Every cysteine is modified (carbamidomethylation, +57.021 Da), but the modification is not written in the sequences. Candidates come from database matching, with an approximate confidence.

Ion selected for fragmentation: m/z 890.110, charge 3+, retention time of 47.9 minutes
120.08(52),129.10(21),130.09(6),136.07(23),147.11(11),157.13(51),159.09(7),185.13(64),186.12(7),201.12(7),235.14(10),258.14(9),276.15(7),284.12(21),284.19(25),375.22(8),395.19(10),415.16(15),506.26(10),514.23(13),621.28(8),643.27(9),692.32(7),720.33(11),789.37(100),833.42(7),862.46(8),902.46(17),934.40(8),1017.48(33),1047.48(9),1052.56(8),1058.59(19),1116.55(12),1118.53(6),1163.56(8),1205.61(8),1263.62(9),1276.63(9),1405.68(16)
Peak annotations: y1+ +K 147.11 | y2+ +E 276.15 | y3+ +V 375.22 | y4+ +M 506.26 | y5+ +D 621.28 | y6+ +A 692.32 | y7+ +P 789.37 | y7++ 395.19 | y8+ +I 902.46 | y9+ +D 1017.48 | y10+ +V 1116.55 | y11+ +F 1263.62 | b2+ +AI 185.13 | b3+ +V 284.19 | b12+ 1276.63 | b13+ +E 1405.68 | y1-H2O+ 129.10 | y1-NH3+ 130.09 | y2-H2O+ 258.14 | a2+ 157.13 | internal PAD 284.12 | internal PADM 415.16 | internal PADMV 514.23 | internal PADMVE 643.27 | immonium F 120.08 | immonium Y 136.07
Peptide: AIVYSDALGKEEEFVDIPADMVEK
Match confidence: 0.99
Share of listed intensity explained: 82%
Cleavages seen: 14 of 23
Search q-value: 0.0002
Observed mass: 2667.308 Da
Order not fixed by the main ion series: A1-I2, Y4-E12

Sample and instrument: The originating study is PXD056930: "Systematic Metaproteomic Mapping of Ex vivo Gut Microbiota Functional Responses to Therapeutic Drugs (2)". Conditions of this sample: organism: human gut metagenome; material: feces (ex vivo cultured gut microbiota). Peptides were produced with trypsin as the protease. Fragmentation by HCD; spectra measured on Orbitrap Exploris 480.